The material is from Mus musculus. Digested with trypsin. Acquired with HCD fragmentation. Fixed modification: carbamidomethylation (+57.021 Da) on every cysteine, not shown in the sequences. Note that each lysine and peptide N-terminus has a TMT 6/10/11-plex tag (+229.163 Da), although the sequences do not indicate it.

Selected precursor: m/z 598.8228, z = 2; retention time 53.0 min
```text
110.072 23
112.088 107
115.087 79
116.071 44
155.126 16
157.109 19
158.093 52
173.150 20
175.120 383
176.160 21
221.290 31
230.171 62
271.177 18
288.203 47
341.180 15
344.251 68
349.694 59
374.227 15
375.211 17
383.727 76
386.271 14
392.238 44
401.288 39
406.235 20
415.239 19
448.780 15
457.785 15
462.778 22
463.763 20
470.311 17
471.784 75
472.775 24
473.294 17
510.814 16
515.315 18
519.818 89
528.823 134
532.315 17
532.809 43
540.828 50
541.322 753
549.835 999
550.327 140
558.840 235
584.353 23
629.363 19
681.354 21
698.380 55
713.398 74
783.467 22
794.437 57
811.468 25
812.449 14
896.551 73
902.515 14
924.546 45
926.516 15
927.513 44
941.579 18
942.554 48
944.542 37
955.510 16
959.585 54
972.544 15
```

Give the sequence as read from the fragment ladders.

The precursor's neutral mass is 1195.631 Da, given m/z 598.8228 and charge 2+.

y series from the C-terminal end, starting value H2O + H+ (19.018):
y1 175.120: +156.102 = R
y2 288.203: +113.083 = L/I
y3 401.288: +113.085 = L/I
What is left from the last y ion to MH+: 795.35 = residues not identified by this step

b series, reading in from the N-terminus, initial value a proton (1.007):
b1 386.271: +385.264 = R with the terminal +229.16
b2 515.315: +129.044 = E
b3 629.363: +114.048 = N

Joining the ladders at b 629.363 and y 401.288: 166.99 = S(+79.97)

It matches RENS(ph)LLR, which is 1195.628 Da by calculation. These steps cannot tell L from I.

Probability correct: 99%
Fragment annotation:
immonium R-NH3	112.088
y1-H2O	157.109
y1-NH3	158.093
y1	175.120
tag ion	230.171
y2-NH3	271.177
y2	288.203
b4-H3PO4²⁺	349.694
b1	386.271
y3	401.288
b5-H3PO4²⁺	406.235
b6-H3PO4²⁺	462.778
y4-H3PO4	470.311
b2	515.315
p-H3PO4²⁺	549.835
y5-H3PO4	584.353
b3	629.363
b4-H3PO4	698.380
y6-H3PO4	713.398
b5-H3PO4	811.468
b6-H3PO4	924.546